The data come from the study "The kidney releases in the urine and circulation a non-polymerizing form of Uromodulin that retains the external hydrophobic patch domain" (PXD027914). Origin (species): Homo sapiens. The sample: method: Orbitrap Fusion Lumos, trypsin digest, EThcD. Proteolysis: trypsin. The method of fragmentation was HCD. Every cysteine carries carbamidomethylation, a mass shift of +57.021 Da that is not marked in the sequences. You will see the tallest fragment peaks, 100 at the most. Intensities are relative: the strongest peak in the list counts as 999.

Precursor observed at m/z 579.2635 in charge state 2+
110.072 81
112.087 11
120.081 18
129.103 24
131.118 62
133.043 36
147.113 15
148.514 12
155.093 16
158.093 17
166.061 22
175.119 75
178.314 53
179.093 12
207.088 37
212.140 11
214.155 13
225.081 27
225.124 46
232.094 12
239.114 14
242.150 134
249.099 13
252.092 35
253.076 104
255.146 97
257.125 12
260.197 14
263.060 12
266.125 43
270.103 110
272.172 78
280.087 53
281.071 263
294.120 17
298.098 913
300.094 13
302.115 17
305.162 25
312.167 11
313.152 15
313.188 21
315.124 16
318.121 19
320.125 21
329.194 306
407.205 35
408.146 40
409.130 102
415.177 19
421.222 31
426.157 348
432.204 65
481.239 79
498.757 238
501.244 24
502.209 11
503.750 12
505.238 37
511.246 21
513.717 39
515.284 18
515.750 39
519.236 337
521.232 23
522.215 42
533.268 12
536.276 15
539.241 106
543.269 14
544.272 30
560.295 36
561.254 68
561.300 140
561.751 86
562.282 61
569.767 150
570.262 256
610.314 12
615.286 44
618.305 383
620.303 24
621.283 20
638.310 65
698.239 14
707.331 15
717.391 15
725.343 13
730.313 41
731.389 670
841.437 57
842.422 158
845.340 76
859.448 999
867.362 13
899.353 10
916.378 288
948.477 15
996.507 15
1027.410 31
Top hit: LQADDNGDPGR (prob. 95%)
Mods: none | Molecular formula: C45H72N16O20 | Precursor mass error: +1.4 ppm | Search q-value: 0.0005 | From protein: Fibroleukin (FGL2, Q14314) | Species: Homo sapiens | Precursor neutral mass: 1156.512 Da
Marked peaks: y1 at 175.119, y3 at 329.194, y5 at 501.244, y6 at 615.286, y7 at 730.313, y8 at 845.340, y9 at 916.378, b2 at 242.150, b3 at 313.188, y1-NH3 at 158.093, y3-NH3 at 312.167, y9-NH3 at 899.353, y10-NH3 at 1027.410, y10-H2O(2+) at 513.717, b2-NH3 at 225.124, a2 at 214.155, prec-H2O(2+) at 570.262, imm(R-NH3) at 112.087
Another precursor seems to contribute: CHQLVSCPR, 2+, precursor 578.77. Ions: y2 at 272.172, b2 at 298.098, b3 at 426.157, y3 at 432.204, y4 at 519.236, b4 at 539.241, y5 at 618.305, b5 at 638.310, b6 at 725.343, y6 at 731.389, y7 at 859.448, y8 at 996.507